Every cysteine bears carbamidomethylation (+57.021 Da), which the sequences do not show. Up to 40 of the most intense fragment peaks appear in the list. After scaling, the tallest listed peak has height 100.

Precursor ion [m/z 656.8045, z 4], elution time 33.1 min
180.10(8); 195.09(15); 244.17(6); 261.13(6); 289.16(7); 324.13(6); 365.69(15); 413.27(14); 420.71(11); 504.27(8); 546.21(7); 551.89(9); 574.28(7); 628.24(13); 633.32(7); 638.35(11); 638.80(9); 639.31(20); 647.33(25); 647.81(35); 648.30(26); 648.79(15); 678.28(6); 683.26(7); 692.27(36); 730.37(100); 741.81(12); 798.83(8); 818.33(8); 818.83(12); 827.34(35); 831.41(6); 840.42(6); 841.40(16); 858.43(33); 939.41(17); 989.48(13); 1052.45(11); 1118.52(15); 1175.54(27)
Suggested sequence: (+42.01)-DNHHQGSHGDGAQVNGIQPEEISR - 25%; alternatively something else - 75%
Precursor neutral mass: 2623.189 Da
Fragment ions: y_6 = 730.37; b_13++ = 692.27; b_16++ = 827.34; y_7 = 858.43; b_18-NH3++ = 939.41; y_7-NH3 = 841.40; int HG = 195.09; y_6++ = 365.69; b_12++ = 628.24; b_16-NH3++ = 818.83; b_14++ = 741.81; b_20-NH3++ = 1052.45; y_7-H2O++ = 420.71; b_16+++ = 551.89; b_15++ = 798.83; b_7 = 818.33; y_4 = 504.27; b_13-H2O++ = 683.26; y_5 = 633.32; b_4 = 546.21; y_7-H2O = 840.42

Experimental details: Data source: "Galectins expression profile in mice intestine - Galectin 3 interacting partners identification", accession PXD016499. Sample from Mus musculus. Conditions of this sample: strain: C57BL/6; material: jejunum enterocytes. Proteolytic enzyme: trypsin. Fragmentation was carried out by HCD.